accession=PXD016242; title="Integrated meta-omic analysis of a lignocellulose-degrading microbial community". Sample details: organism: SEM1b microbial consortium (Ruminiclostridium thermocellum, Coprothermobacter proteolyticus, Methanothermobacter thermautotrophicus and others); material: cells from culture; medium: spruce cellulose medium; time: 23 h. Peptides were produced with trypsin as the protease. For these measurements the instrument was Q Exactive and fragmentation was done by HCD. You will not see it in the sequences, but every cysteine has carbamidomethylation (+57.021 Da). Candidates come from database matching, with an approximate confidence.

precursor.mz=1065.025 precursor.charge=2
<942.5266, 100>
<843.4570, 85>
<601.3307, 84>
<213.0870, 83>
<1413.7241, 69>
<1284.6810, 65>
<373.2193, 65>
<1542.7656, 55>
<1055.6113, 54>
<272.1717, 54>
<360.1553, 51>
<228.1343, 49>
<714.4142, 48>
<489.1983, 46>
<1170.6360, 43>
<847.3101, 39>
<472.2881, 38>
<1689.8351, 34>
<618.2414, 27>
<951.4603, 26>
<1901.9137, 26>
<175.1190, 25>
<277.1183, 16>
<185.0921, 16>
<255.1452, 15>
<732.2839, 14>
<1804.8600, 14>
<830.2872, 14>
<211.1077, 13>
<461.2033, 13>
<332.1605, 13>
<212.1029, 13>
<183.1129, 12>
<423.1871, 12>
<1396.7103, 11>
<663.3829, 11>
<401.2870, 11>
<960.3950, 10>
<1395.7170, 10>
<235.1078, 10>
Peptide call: INPDFEENDIVEIEVTPR
Assignment confidence: very strong
PTMs: none
Calculated monoisotopic mass: 2128.0324 Da
Protein's organism: Acetivibrio thermocellus
Precursor neutral mass: 2128.035 Da
Residues the ladder does not order: I1-N2
Interpreted peaks: y1 (175.1190) | internal PD-CO (185.0921) | b2-NH3 (211.1077) | internal NP (212.1029) | internal PD (213.0870) | b2 (228.1343) | y2-NH3 (255.1452) | y2 (272.1717) | internal FE (277.1183) | internal PDF (360.1553) | y3 (373.2193) | b4-NH3 (423.1871) | y4 (472.2881) | internal PDFE (489.1983) | y5 (601.3307) | internal PDFEE (618.2414) | y6 (714.4142) | internal PDFEEN (732.2839) | y7 (843.4570) | y8 (942.5266) | y16++ (951.4603) | y9 (1055.6113) | y10 (1170.6360) | y11 (1284.6810) | y12-H2O (1395.7170) | y12-H2O M+1 (1396.7103) | y12 (1413.7241) | y13 (1542.7656) | y14 (1689.8351) | y15 (1804.8600) | y16 (1901.9137)